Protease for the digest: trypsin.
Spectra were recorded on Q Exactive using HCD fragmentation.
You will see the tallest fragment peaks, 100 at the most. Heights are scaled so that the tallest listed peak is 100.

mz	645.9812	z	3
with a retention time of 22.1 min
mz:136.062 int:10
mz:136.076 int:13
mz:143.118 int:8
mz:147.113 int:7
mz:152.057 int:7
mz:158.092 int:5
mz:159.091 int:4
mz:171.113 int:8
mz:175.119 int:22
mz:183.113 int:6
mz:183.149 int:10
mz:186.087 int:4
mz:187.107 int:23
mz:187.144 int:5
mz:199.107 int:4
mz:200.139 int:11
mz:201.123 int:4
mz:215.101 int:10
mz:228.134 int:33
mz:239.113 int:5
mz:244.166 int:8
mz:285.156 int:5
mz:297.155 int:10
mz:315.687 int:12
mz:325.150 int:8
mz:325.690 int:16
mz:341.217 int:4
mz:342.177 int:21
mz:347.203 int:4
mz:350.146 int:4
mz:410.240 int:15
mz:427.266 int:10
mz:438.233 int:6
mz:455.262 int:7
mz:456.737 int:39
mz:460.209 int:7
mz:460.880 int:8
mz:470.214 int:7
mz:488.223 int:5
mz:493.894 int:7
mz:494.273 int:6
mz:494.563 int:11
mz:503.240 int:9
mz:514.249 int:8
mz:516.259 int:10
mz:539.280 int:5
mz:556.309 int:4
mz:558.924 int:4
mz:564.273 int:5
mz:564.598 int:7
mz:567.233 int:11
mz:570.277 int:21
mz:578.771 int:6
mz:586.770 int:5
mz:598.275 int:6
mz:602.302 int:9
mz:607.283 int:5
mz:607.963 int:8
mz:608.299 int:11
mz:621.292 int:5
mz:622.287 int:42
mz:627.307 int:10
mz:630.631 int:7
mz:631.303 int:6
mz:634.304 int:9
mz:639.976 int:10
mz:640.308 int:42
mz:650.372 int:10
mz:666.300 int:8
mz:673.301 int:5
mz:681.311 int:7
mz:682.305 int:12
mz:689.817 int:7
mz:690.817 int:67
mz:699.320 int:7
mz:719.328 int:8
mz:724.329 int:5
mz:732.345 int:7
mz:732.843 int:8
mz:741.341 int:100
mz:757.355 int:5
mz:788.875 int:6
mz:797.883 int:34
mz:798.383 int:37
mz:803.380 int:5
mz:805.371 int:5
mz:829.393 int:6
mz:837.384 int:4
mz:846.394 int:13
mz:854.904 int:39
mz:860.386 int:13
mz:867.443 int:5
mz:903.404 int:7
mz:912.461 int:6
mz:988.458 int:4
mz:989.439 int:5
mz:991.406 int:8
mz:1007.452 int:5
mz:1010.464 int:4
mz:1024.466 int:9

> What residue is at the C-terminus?
The residue is arginine (R).

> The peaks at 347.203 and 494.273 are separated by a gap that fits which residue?
The residue matching the gap of 147.070 is phenylalanine (F), residue mass 147.068.

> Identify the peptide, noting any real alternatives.
1) GGLNLTHSEDFDRFATR (confidence 99%)

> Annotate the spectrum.
175.119 -> y1+, 347.203 -> y3+, 494.273 -> y4+, 650.372 -> y5+, 325.690 -> y5++, 912.461 -> y7+, 456.737 -> y7++, 514.249 -> y8++, 578.771 -> y9++, 622.287 -> y10++, 690.817 -> y11++, 741.341 -> y12++, 797.883 -> y13++, 854.904 -> y14++, 607.963 -> y15+++, 228.134 -> b3+, 342.177 -> b4+, 455.262 -> b5+, 556.309 -> b6+, 1024.466 -> b10+, 158.092 -> y1-NH3+, 1010.464 -> y8-NH3+, 682.305 -> y11-NH3++, 788.875 -> y13-H2O++, 846.394 -> y14-NH3++, 325.150 -> b4-NH3+, 438.233 -> b5-NH3+, 539.280 -> b6-NH3+, 200.139 -> a3+, 427.266 -> a5+, 639.976 -> parent-H2O+++, 640.308 -> parent-NH3+++, 143.118 -> internal-GL-CO, 171.113 -> internal-GL, 239.113 -> internal-TH, 285.156 -> internal-GLN, 341.217 -> internal-LNL, 608.299 -> y15+++ iso1, 798.383 -> y13++ iso1